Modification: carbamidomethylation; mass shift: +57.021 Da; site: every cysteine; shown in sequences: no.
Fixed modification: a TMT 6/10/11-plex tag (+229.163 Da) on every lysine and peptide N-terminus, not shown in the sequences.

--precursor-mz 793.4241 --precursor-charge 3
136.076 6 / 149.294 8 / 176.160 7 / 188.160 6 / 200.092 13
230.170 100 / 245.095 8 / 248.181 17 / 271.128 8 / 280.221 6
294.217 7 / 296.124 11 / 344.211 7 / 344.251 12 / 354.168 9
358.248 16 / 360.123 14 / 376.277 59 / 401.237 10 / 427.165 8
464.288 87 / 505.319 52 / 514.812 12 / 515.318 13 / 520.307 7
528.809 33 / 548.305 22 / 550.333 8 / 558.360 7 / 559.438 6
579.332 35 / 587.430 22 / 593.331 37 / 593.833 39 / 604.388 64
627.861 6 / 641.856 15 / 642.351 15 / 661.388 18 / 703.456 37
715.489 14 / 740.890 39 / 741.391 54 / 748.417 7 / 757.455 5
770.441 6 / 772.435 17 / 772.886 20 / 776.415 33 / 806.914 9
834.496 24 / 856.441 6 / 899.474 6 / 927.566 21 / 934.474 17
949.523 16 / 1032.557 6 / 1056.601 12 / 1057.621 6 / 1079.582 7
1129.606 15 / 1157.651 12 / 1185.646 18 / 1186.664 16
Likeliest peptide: KQPDEEPM[Oxidation]DMVVEK (confidence 0.99)
Modifications: oxidation on M8 | Formula: C94[13C]12H175N20[15N]3O33S2 | Monoisotopic mass: 2377.2478 Da | Intensity explained: 60% | Bonds covered: 12 of 13 | Measured neutral mass: 2377.250 Da | Order taken from the database: P3-D4
Annotated peaks: 230.170 is tag ion, 464.288 is b4^2+, 604.388 is y3, 376.277 is y1, 505.319 is y2, 593.833 is b6^2+ M+1, 703.456 is y4, 593.331 is b6^2+, 528.809 is b5^2+, 834.496 is y5, 587.430 is b1, 927.566 is b4, 772.886 is b9^2+, 1185.646 is b6, 949.523 is y6, 358.248 is b2^2+, 1129.606 is y8-CH4SO, 641.856 is b7^2+, 715.489 is b2, 360.123 is PM[Oxidation]D internal, 1157.651 is a6, 1056.601 is b5, 245.095 is PM[Oxidation] internal, 294.217 is b1^2+, 1032.557 is y7-CH4SO, 559.438 is a1

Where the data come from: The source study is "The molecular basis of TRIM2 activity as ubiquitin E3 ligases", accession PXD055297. Organisms in this study: Homo sapiens and Mus musculus. The sample: method: TMT isobaric labelling, high pH reversed-phase fractionation, nanoLC-MS/MS DDA; fraction: fraction 10. Enzyme: trypsin. Which fragmentation method? HCD.